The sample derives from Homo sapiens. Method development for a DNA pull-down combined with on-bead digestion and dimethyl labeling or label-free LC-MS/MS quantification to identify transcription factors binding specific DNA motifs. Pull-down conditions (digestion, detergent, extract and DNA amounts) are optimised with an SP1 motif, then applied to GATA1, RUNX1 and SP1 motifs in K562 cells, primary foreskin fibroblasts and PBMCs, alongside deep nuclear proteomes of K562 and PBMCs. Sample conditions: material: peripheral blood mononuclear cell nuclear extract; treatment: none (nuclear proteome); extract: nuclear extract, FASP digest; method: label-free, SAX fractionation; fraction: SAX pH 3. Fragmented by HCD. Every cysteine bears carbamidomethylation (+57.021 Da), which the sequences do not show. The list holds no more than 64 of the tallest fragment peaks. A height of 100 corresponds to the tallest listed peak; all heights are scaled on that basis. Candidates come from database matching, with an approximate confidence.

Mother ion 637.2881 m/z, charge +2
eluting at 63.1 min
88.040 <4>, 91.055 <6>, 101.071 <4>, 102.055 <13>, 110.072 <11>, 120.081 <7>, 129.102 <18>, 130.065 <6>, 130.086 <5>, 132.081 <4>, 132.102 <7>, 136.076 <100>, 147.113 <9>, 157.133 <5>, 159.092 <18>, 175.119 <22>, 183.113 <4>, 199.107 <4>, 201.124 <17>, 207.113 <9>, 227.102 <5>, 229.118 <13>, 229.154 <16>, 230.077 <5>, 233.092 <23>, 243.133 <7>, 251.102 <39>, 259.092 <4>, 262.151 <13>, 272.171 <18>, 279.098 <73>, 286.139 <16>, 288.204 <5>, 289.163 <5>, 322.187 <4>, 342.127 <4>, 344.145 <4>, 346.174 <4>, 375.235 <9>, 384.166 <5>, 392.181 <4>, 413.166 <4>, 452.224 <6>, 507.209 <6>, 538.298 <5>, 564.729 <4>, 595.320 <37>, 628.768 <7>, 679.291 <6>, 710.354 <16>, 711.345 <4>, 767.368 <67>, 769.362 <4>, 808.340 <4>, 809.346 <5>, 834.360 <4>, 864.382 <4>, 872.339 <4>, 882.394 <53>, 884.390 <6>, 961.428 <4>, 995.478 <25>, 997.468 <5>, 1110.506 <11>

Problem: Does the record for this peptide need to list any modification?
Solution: Yes, namely deamidation on N6.

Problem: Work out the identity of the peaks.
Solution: 88.040 is immonium D, 136.076 is immonium Y, 175.119 is y1+, 183.113 is internal IS-H2O, 201.124 is internal IS, 229.118 is internal DL, 230.077 is internal GN[Deamidated]G, 251.102 is a2+, 262.151 is y2+, 279.098 is b2+, 286.139 is internal LDG, 344.145 is internal DLD, 375.235 is y3+, 392.181 is b3+, 507.209 is b4+, 538.298 is y4+, 595.320 is y5+, 767.368 is y7+, 864.382 is y8-H2O+, 882.394 is y8+, 995.478 is y9+, 1110.506 is y10+

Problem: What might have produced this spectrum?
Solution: YDLDGN[Deamidated]GYISR 99%

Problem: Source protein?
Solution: Neuron-specific calcium-binding protein hippocalcin (HPCA, P84074), residues 108 to 118 (other genes whose proteins hold it: 1).

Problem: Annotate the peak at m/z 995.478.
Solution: m/z 995.478 is due to y9+, that is, the last 9 residues (LDGNGYISR), charge 1+.

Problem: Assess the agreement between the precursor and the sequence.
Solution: -0.5 ppm, based on a calculated m/z of 637.2884.